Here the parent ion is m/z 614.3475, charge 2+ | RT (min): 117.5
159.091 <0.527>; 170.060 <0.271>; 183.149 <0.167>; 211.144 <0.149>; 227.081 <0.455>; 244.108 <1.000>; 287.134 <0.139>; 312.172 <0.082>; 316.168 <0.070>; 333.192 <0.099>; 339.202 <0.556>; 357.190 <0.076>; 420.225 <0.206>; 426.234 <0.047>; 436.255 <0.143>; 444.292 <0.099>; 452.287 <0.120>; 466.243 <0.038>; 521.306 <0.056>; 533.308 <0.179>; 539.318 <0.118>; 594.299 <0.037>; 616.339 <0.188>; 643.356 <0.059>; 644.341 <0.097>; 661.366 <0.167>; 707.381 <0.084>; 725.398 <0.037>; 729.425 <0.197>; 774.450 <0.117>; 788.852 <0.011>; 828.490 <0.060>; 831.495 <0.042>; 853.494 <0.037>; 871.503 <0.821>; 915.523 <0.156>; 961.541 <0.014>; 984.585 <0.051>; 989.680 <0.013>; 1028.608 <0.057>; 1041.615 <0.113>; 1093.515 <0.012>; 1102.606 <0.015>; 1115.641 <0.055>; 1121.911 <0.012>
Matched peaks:
imm. W	159.09
int(LP-CO)	183.15
int(LP)	211.14
b2	244.11
y2-NH3	316.17
y2	333.19
int(PLQ)	339.20
b3	357.19
y3	420.23
y7++	436.26
int(LPLQ)	452.29
y9++	521.31
y4	533.31
int(PLQLS)	539.32
y5-H2O	643.36
y5-NH3	644.34
y5	661.37
int(PLQLSW)	725.40
y6	774.45
y7-H2O	853.49
y7	871.50
y8	984.59
y9	1041.62
Top hit: WGLPLQLSWK
P(correct): 0.99
Modifications: none
Elemental formula: C61H90N14O13
Calculated monoisotopic mass: 1226.6812 Da
Precursor mass error: -0.6 ppm
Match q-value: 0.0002
Taxon: Salmo salar
Precursor neutral mass: 1226.680 Da
Termini: one end was not made by the enzyme

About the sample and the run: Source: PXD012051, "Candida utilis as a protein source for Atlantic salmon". Sample source (organism): Salmo salar. Sample conditions: material: blood plasma. Proteolysis was carried out with trypsin. Mass spectrometer used: Q Exactive.